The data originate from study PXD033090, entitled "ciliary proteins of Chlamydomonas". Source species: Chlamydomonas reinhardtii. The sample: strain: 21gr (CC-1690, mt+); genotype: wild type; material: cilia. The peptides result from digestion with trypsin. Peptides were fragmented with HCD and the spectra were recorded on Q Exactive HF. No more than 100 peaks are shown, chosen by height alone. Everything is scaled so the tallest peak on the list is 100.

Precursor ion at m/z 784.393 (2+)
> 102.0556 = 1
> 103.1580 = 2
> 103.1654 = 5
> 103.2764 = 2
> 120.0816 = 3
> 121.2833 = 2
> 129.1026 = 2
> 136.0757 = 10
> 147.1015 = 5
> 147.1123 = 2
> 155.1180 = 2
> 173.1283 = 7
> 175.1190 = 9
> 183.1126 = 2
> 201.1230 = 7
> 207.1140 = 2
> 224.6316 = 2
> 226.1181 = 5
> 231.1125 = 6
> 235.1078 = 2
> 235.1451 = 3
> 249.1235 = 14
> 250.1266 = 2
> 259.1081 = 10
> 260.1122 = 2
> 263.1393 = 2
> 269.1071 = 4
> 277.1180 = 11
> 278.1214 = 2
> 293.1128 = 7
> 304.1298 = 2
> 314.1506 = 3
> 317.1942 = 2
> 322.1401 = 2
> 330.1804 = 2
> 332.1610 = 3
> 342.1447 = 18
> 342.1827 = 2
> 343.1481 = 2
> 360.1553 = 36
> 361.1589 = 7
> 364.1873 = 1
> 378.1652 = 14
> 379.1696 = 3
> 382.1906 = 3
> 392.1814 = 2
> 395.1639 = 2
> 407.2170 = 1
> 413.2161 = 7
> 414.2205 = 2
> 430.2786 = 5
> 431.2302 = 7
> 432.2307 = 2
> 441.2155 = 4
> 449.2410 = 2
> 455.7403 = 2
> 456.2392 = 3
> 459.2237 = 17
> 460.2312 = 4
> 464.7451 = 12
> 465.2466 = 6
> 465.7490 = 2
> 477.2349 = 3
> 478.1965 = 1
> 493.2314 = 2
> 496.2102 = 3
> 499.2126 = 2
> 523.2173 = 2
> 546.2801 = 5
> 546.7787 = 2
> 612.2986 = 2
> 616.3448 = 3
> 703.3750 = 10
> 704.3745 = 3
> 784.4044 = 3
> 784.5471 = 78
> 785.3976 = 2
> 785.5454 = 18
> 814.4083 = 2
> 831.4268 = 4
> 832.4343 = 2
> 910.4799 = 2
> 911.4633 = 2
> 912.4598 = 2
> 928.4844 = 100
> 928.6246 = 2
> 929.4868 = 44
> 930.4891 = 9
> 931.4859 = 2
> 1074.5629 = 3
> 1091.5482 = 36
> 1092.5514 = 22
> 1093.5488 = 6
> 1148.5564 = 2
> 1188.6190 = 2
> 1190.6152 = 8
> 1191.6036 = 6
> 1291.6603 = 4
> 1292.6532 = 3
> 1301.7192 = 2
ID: EFTVYPQSGELAAR (confidence 0.99)
PTMs: none | Backbone bonds with an ion: 10 of 13 | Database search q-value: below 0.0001 | Source protein: Uncharacterized protein (CHLRE_01g025400v5, A0A2K3E6E5) | Organism: Chlamydomonas reinhardtii | Neutral mass: 1566.771 Da | Order not fixed by the main ion series: E1-F2, G9-E10
Ions assigned:
928.4844 y9
929.4868 y9 M+1
360.1553 b3-H2O
1091.5482 y10
1092.5514 y10 M+1
459.2237 b4-H2O
249.1235 a2
378.1652 b3
464.7451 y9^2
277.1180 b2
259.1081 b2-H2O
703.3750 y7
136.0757 immonium Y
930.4891 y9 M+2
175.1190 y1
1190.6152 y11
361.1589 b3-H2O M+1
173.1283 internal TV-CO
201.1230 internal TV
1093.5488 y10 M+2
465.2466 y9^2 M+1
226.1181 internal PQ
546.2801 y10^2
430.2786 y4
1291.6603 y12
460.2312 b4-H2O M+1
831.4268 y8
120.0816 immonium F
477.2349 b4
616.3448 y6
235.1451 internal VY-CO
1292.6532 y12 M+1
379.1696 b3 M+1
456.2392 y9-NH3^2
704.3745 y7 M+1
911.4633 y9-NH3
317.1942 y3
263.1393 internal VY
546.7787 y10^2 M+1
499.2126 internal PQSGE
910.4799 y9-H2O
832.4343 y8 M+1
278.1214 b2 M+1
465.7490 y9^2 M+2
250.1266 a2 M+1
449.2410 a4
814.4083 y8-NH3
455.7403 y9-H2O^2
183.1126 internal TV-H2O
260.1122 b2-H2O M+1
931.4859 y9 M+3
612.2986 internal PQSGEL
912.4598 y9-NH3 M+1
364.1873 internal TVY
102.0556 a1
407.2170 y8-H2O^2